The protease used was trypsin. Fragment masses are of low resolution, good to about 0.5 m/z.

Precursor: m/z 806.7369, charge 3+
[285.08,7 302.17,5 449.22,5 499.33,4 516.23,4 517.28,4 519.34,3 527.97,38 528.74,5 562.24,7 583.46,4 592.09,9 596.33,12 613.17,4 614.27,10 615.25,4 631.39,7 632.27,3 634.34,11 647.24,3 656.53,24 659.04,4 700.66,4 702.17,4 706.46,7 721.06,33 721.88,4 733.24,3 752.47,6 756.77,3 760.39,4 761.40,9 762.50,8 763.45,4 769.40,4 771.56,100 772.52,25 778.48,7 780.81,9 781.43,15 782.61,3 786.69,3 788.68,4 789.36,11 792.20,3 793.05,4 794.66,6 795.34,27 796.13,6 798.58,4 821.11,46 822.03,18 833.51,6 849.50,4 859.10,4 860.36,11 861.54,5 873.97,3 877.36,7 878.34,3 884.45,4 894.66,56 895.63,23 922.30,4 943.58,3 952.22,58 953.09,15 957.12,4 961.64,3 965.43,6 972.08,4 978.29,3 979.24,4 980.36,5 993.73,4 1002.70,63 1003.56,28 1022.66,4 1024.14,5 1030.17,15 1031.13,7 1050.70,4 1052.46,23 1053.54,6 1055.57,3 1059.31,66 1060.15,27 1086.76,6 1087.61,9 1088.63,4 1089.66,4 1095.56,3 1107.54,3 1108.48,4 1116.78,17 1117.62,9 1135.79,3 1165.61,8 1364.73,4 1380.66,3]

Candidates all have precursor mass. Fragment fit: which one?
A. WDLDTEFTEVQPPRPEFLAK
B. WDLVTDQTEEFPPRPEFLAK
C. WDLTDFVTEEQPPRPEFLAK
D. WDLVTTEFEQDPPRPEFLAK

WDLTDFVTEEQPPRPEFLAK, listed as C.

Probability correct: 99%
Peaks accounted for:
302.17,b2
516.23,b4
527.97,y9^2+
592.09,y10^2+
631.39,b5
632.27,b5 isotope
656.53,y11^2+
721.06,y12^2+
771.56,y13^2+
778.48,b6
821.11,y14^2+
860.36,y7
861.54,y7 isotope
877.36,b7
878.34,b7 isotope
894.66,y15^2+
952.22,y16^2+
1002.70,y17^2+
1059.31,y18^2+
1107.54,b9
1116.78,y19^2+
1165.61,y10-NH3
1364.73,b11